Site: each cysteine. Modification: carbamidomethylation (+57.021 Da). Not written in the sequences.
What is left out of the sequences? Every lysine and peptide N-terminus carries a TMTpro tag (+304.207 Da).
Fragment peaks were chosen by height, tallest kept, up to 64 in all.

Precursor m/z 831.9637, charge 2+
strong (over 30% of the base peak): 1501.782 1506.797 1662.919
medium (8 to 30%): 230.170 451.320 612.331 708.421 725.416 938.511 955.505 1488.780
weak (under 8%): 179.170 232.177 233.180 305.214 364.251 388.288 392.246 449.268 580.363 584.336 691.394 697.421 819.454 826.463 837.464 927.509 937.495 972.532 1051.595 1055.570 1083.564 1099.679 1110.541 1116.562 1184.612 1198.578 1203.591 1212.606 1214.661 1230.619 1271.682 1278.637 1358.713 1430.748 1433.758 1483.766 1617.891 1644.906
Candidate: SGYLTEQEK, 99%
Explained intensity: 61%
Bonds covered: 8 of 8
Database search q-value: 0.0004
Species: Python bivittatus
Measured neutral mass: 1661.913 Da
Assignments:
- y1, 451.32
- y2, 580.36
- y3, 708.42
- y4, 837.46
- y5, 938.51
- y6, 1051.60
- y7, 1214.66
- y8, 1271.68
- b1, 392.25
- b2, 449.27
- b3, 612.33
- b4, 725.42
- b5, 826.46
- b6, 955.51
- b7, 1083.56
- b8, 1212.61
- y3-NH3, 691.39
- y4-H2O, 819.45
- b6-H2O, 937.50
- a1, 364.25
- a3, 584.34
- a4, 697.42
- a6, 927.51
- a7, 1055.57
- a8, 1184.61
- precursor, 1662.92
- intact tag, 305.21

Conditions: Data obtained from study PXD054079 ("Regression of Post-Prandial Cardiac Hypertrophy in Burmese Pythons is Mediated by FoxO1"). Source species: Python bivittatus. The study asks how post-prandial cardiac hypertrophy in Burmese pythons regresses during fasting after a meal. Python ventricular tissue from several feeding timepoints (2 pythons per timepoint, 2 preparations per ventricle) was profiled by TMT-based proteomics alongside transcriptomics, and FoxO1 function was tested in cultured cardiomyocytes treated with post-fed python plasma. Proteolysis: trypsin. Source instrument: Q Exactive HF-X. These are deconvoluted peaks, so an ion of higher charge, the precursor included, can appear at its 1+ m/z.